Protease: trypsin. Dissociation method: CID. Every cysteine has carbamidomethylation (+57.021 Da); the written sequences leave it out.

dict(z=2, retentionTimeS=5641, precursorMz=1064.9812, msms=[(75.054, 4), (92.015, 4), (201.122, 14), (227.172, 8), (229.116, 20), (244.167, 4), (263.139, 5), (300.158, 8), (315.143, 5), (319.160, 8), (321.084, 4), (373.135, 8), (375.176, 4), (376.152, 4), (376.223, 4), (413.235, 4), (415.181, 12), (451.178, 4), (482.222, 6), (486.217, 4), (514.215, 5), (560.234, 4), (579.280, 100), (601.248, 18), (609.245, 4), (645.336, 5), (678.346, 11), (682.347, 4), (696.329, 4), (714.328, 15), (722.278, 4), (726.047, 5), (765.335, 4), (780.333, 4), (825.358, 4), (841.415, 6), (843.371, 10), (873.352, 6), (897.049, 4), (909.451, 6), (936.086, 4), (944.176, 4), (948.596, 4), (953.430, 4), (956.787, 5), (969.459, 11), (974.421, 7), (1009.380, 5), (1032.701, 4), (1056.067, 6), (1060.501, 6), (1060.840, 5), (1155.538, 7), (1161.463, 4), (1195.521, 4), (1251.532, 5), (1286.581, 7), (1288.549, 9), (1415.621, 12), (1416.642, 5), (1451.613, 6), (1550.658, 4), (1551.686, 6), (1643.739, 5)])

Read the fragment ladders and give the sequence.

The precursor is at m/z 1064.9812, its charge is 2+, and its neutral mass is 2127.948 Da.

With water plus a proton (19.018) as the starting point, the y ladder from the C-terminus reads:
y 319.160: +300.142 = a gap that could be H + Y, or N + W
y 482.222: +163.062 = Y
y 579.280: +97.058 = P
y 678.346: +99.066 = V
y 841.415: +163.069 = Y
y 969.459: +128.044 = Q
y 1155.538: +186.079 = W
y 1286.581: +131.043 = M
y 1415.621: +129.040 = E
y 1643.739: +228.118 = a gap that could be D + L/I, or E + V
Final y -> MH+: 485.22 = a stretch that the mass alone does not identify

b ladder, starting at 1.007 for a proton, read from the N-terminus:
b2 229.116: +228.109 = a gap that could be D + L/I, or E + V, or M + P
b3 300.158: +71.042 = A
b4 415.181: +115.023 = D
b5 486.217: +71.036 = A
b6 601.248: +115.031 = D
b7 714.328: +113.080 = L/I
b8 843.371: +129.043 = E
b9 974.421: +131.050 = M
b11 1288.549: +314.128 = a gap that could be Q + W
b12 1451.613: +163.064 = Y

Combined: [228.109 Da]ADADLEMWQYVPY[300.142 Da]. These steps give only the mass of each gap. Each L may be isoleucine.

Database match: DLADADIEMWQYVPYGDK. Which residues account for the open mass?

DL accounts for the 228.109 gap (calc. 228.111).
GDK accounts for the 300.142 gap (calc. 300.143).
Its calculated mass is 2127.946 Da, and the precursor gives 2127.948.

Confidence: very high
Matched peaks:
* 201.122 = a2+
* 229.116 = b2+
* 263.139 = internal YV
* 300.158 = b3+
* 315.143 = internal WQ
* 319.160 = y3+
* 373.135 = internal ADAD
* 415.181 = b4+
* 482.222 = y4+
* 486.217 = b5+
* 579.280 = y5+
* 601.248 = b6+
* 609.245 = internal MWQY
* 678.346 = y6+
* 696.329 = b7-H2O+
* 714.328 = b7+
* 825.358 = b8-H2O+
* 841.415 = y7+
* 843.371 = b8+
* 969.459 = y8+
* 974.421 = b9+
* 1155.538 = y9+
* 1286.581 = y10+
* 1288.549 = b11+
* 1415.621 = y11+
* 1451.613 = b12+
* 1550.658 = b13+
* 1643.739 = y13+